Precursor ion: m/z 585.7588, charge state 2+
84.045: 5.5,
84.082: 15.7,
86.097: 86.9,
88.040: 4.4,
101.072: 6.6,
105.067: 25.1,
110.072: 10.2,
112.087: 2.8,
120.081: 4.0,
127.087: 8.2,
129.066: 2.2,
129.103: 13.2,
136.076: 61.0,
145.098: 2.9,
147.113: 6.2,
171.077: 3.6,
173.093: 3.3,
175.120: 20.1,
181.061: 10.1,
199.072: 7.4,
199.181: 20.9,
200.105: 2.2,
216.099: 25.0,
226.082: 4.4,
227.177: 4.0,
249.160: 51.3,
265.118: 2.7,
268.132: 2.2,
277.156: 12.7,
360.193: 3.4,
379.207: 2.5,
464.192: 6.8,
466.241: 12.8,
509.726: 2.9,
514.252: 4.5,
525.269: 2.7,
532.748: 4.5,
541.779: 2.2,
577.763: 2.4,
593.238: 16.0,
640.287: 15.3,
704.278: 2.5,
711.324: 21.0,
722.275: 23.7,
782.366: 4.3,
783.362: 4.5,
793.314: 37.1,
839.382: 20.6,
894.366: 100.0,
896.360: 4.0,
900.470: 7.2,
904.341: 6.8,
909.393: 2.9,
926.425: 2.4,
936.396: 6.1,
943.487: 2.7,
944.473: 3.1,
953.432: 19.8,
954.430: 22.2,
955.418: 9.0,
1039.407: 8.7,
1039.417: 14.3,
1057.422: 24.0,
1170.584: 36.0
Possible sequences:
1) IYTAEEC[Carbamidomethyl]ER [very high, 99%]
Modified residues: carbamidomethylation on C7; Theoretical neutral mass: 1169.5023 Da; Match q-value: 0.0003; Protein: Protein Smg (smg, A0A7H8UC77); Location: 72-80; Protein's organism: Enterobacter cloacae; Stretches of unproven order: C7-E8
Marked peaks: 175.120 [y1]; 464.192 [y3]; 593.238 [y4]; 722.275 [y5]; 793.314 [y6]; 894.366 [y7]; 1057.422 [y8]; 277.156 [b2]; 704.278 [y5-H2O]; 1039.417 [y8-H2O]; 360.193 [b3-H2O]; 249.160 [a2]; 145.098 [internal TA-CO]; 173.093 [internal TA]; 265.118 [internal YT]; 84.045 [imm(E-H2O)]; 86.097 [imm(L/I)]; 112.087 [imm(R-NH3)]; 136.076 [imm(Y)]

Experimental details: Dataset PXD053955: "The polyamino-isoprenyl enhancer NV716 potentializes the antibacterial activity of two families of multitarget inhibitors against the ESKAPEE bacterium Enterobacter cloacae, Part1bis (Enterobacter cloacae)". Source organism: Enterobacter cloacae. The sample: strain: ATCC 23355; material: cell lysate; extract: streptavidin enrichment of click-labelled proteins. The proteins underwent trypsin digestion. The measurements were made on Q Exactive Plus. Fragment peaks have been charge-reduced to 1+ wherever their charge could be determined.